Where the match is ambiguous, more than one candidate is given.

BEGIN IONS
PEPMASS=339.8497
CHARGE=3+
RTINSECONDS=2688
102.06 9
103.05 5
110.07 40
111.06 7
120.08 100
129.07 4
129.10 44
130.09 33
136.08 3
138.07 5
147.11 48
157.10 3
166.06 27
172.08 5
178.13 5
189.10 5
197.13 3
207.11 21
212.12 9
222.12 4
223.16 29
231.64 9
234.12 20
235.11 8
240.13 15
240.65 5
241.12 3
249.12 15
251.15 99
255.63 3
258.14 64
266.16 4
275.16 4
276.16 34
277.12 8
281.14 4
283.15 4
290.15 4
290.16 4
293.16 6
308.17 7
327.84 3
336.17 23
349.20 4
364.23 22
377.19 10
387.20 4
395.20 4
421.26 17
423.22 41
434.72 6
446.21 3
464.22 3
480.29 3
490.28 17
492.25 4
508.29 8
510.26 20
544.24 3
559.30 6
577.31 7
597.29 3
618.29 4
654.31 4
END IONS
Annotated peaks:
ion	m/z
y1	147.11
y2	276.16
y3	423.22
y3++	212.12
y4	510.26
y4++	255.63
y5	597.29
y6	654.31
b2	251.15
b3	364.23
b4	421.26
b5	508.29
y1-H2O	129.10
y1-NH3	130.09
y2-H2O	258.14
y4-H2O	492.25
b5-H2O	490.28
b6-H2O	577.31
a2	223.16
a5	480.29
internal SF-CO	207.11
internal SF	235.11
internal FE-CO	249.12
internal FE	277.12
internal HIG	308.17
internal HIGS	395.20
imm. E	102.06
imm. H	110.07
imm. F	120.08
What it could be:
1. IHIGSSFEK [99%]
PTMs: none
Precursor mass error: -1.8 ppm
Share of listed intensity explained: 76%
Cleavages seen: 7 of 8
Taxon: Homo sapiens
Precursor neutral mass: 1016.527 Da

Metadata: Taxonomy: Homo sapiens. Protease for the digest: trypsin. Method used for fragmentation: HCD.